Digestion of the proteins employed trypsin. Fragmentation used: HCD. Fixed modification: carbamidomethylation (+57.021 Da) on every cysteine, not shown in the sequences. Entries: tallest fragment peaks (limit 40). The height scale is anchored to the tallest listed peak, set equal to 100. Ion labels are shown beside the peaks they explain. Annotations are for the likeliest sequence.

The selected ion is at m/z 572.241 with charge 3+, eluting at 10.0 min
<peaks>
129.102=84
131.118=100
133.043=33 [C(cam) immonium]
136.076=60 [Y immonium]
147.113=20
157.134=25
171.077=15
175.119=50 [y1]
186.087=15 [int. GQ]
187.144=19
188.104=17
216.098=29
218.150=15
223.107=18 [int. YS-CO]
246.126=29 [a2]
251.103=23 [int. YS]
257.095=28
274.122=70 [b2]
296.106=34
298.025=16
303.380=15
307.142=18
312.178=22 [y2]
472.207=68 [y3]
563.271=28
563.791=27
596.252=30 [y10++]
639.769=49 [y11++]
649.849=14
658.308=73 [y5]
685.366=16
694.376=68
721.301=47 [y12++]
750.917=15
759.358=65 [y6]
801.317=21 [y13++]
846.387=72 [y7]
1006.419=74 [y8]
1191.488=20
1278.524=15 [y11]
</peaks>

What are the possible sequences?
LCYSGQCSTSVCHR
Match confidence: high
Also possible: n/a

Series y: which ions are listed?
y1, y2, y3, y5, y6, y7, y8, y10, y11, y12 and y13.

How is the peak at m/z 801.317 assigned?
It is y13++ at m/z 801.317: the last 13 residues (CYSGQCSTSVCHR), charge 2+.

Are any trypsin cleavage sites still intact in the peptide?
It has none.